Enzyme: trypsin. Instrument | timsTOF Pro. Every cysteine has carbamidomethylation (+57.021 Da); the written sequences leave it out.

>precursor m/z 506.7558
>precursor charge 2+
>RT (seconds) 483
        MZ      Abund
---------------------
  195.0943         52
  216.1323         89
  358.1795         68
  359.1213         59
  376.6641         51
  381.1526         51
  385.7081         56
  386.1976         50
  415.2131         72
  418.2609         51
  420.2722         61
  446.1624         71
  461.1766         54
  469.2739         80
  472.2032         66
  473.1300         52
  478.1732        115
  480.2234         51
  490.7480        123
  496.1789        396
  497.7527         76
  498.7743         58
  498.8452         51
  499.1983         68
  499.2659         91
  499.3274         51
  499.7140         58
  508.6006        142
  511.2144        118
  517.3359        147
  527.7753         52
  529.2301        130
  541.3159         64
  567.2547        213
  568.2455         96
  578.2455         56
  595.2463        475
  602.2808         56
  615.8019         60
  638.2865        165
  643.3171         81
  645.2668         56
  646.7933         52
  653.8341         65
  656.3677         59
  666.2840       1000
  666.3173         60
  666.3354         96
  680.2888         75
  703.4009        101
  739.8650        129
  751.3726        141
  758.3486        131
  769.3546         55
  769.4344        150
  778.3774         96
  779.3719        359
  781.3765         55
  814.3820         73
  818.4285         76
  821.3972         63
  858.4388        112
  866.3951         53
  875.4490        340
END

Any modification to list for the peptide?
No.

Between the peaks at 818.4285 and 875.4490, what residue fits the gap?
The interval measures 57.0205 and matches glycine (G), residue mass 57.0215.

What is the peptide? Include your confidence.
HGDADVALSK
Estimated probability: 0.99

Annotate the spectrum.
m/z 517.3359: y5+
m/z 703.4009: y7+
m/z 818.4285: y8+
m/z 875.4490: y9+
m/z 381.1526: b4+
m/z 496.1789: b5+
m/z 595.2463: b6+
m/z 666.2840: b7+
m/z 779.3719: b8+
m/z 866.3951: b9+
m/z 216.1323: y2-H2O+
m/z 499.3274: y5-H2O+
m/z 478.1732: b5-H2O+
m/z 567.2547: a6+
m/z 638.2865: a7+
m/z 751.3726: a8+
m/z 497.7527: p-H2O++
m/z 359.1213: int. GDAD

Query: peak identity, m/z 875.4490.
At m/z 875.4490: y9+, corresponding to the last 9 residues (GDADVALSK), charge 1+.

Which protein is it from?
Bardet-Biedl syndrome 4 (EDS130_LOCUS7727, A0A813WZ65, Adineta ricciae), residues 267 to 276; number of other genes with the same peptide: 16.

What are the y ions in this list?
y5, y7, y8 and y9.